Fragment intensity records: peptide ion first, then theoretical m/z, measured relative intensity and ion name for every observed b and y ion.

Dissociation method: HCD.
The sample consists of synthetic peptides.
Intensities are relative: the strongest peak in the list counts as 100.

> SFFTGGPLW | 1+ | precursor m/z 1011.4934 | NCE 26
	205.10   4 <y1>
	235.11   4 <b2>
	318.18   5 <y2>
	382.18   5 <b3>
	415.23   100 <y3>
	472.26   53 <y4>
	483.22   5 <b4>
	529.28   26 <y5>
	540.25   3 <b5>
	597.27   14 <b6>
	630.32   37 <y6>
	694.32   8 <b7>
	777.39   26 <y7>
	807.40   37 <b8>
	924.46   1 <y8>

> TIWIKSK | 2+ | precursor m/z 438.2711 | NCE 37
	147.11   31 <y1>
	215.14   24 <b2>
	234.14   71 <y2>
	331.21   5 <y5++>
	362.24   100 <y3>
	401.22   3 <b3>
	475.32   40 <y4>
	661.40   66 <y5>

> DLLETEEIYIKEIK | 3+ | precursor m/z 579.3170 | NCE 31
	147.11   21 <y1>
	229.12   100 <b2>
	260.20   33 <y2>
	342.20   14 <b3>
	389.24   9 <y3>
	397.24   3 <y6++>
	453.79   4 <y7++>
	471.24   3 <b4>
	517.33   22 <y4>
	518.31   12 <y8++>
	582.83   14 <y9++>
	630.42   18 <y5>
	633.35   83 <y10++>
	697.87   67 <y11++>
	754.42   97 <y12++>
	793.48   51 <y6>
	906.57   25 <y7>
	1035.61   24 <y8>
	1164.65   12 <y9>
	1265.70   18 <y10>
	1394.74   1 <y11>

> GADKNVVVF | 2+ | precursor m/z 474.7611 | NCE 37
	129.07   4 <b2>
	166.09   94 <y1>
	244.09   3 <b3>
	265.15   28 <y2>
	293.15   1 <b6++>
	372.19   15 <b4>
	486.23   32 <b5>
	585.30   100 <b6>
	684.37   36 <b7>
	783.44   2 <b8>

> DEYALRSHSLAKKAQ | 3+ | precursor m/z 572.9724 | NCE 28
	147.08   30 <y1>
	218.11   11 <y2>
	245.08   64 <b2>
	273.17   2 <y5++>
	329.72   4 <y6++>
	346.21   13 <y3>
	373.23   23 <y7++>
	408.14   17 <b3>
	441.76   5 <y8++>
	474.30   11 <y4>
	479.18   8 <b4>
	485.28   3 <y9++>
	486.73   26 <b8++>
	530.25   40 <b9++>
	545.34   32 <y5>
	563.33   19 <y10++>
	586.79   10 <b10++>
	619.87   37 <y11++>
	622.31   7 <b11++>
	655.39   78 <y12++>
	658.42   21 <y6>
	686.35   5 <b12++>
	736.92   100 <y13++>
	745.46   21 <y7>
	748.36   3 <b6>
	750.40   11 <b13++>
	785.92   20 <b14++>
	801.44   2 <y14++>
	835.39   5 <b7>
	972.45   7 <b8>
	1059.49   1 <b9>

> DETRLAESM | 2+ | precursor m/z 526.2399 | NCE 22
	150.06   44 <y1>
	237.09   80 <y2>
	245.08   16 <b2>
	343.68   2 <b6++>
	346.12   2 <b3>
	366.13   11 <y3>
	408.20   8 <b7++>
	437.17   3 <y4>
	451.71   14 <b8++>
	502.23   7 <b4>
	550.25   3 <y5>
	615.31   10 <b5>
	686.35   37 <b6>
	706.36   5 <y6>
	807.40   24 <y7>
	815.39   100 <b7>
	902.42   61 <b8>

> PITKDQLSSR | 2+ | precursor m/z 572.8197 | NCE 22
	175.12   7 <y1>
	211.14   46 <b2>
	312.19   24 <b3>
	349.18   9 <y3>
	440.29   18 <b4>
	462.27   4 <y4>
	467.75   95 <y8++>
	524.29   36 <y9++>
	555.31   26 <b5>
	590.33   31 <y5>
	683.37   4 <b6>
	705.35   49 <y6>
	796.46   9 <b7>
	833.45   22 <y7>
	934.50   100 <y8>
	1047.58   4 <y9>

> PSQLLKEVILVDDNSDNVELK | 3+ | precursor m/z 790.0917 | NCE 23
	147.11   23 <y1>
	185.09   9 <b2>
	260.20   26 <y2>
	313.15   13 <b3>
	389.24   30 <y3>
	398.73   5 <b7++>
	426.23   24 <b4>
	448.27   22 <b8++>
	459.73   4 <y8++>
	488.31   7 <y4>
	504.81   58 <b9++>
	517.24   3 <y9++>
	539.32   58 <b5>
	561.35   100 <b10++>
	574.76   10 <y10++>
	602.35   11 <y5>
	610.88   61 <b11++>
	624.29   29 <y11++>
	667.41   5 <b6>
	668.40   40 <b12++>
	680.83   15 <y12++>
	717.38   20 <y6>
	725.91   26 <b13++>
	737.38   9 <y13++>
	782.93   13 <b14++>
	796.46   8 <b7>
	804.41   32 <y7>
	826.45   8 <b15++>
	883.96   4 <b16++>
	895.52   23 <b8>
	915.48   6 <y16++>
	918.45   23 <y8>
	940.98   5 <b17++>
	990.52   10 <b18++>
	1008.61   44 <b9>
	1033.48   29 <y9>
	1055.04   8 <b19++>
	1111.58   7 <b20++>
	1121.69   33 <b10>
	1148.51   100 <y10>
	1220.76   8 <b11>
	1247.57   41 <y11>
	1360.66   12 <y12>

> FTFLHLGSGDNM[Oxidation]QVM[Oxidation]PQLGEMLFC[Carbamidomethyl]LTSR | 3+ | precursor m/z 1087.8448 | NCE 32
	175.12   25 <y1>
	249.12   11 <b2>
	262.15   9 <y2>
	363.20   14 <y3>
	396.19   6 <b3>
	476.28   17 <y4>
	595.29   12 <b11++>
	636.31   35 <y5>
	646.33   25 <b5>
	668.80   32 <b12++>
	732.83   22 <b13++>
	759.42   25 <b6>
	776.39   43 <y13++>
	782.37   14 <b14++>
	783.38   56 <y6>
	816.44   10 <b7>
	849.90   8 <y14++>
	896.47   31 <y7>
	903.47   8 <b8>
	1027.51   38 <y8>
	1075.52   15 <b10>
	1156.55   13 <y9>
	1189.56   19 <b11>
	1213.57   96 <y10>
	1326.65   56 <y11>
	1336.60   11 <b12>
	1454.71   9 <y12>
	1464.66   14 <b13>
	1551.77   100 <y13>
	1563.73   14 <b14>
	1698.80   14 <y14>
	1710.76   19 <b15>
	1797.87   4 <y15>

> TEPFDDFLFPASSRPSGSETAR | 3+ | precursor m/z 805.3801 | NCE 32
	175.12   8 <y1>
	231.10   18 <b2>
	246.16   1 <y2>
	328.15   1 <b3>
	347.20   6 <y3>
	402.70   1 <y8++>
	480.75   1 <y9++>
	524.26   2 <y10++>
	563.28   1 <y5>
	567.78   3 <y11++>
	603.30   3 <y12++>
	620.30   1 <y6>
	651.82   100 <y13++>
	705.27   1 <b6>
	707.33   6 <y7>
	725.36   85 <y14++>
	781.90   62 <y15++>
	804.38   9 <y8>
	854.40   3 <b15++>
	855.43   57 <y16++>
	912.95   39 <y17++>
	965.43   1 <b8>
	970.46   70 <y18++>
	1044.00   41 <y19++>
	1084.99   1 <b20++>
	1092.52   48 <y20++>
	1205.59   1 <y12>
	1302.64   1 <y13>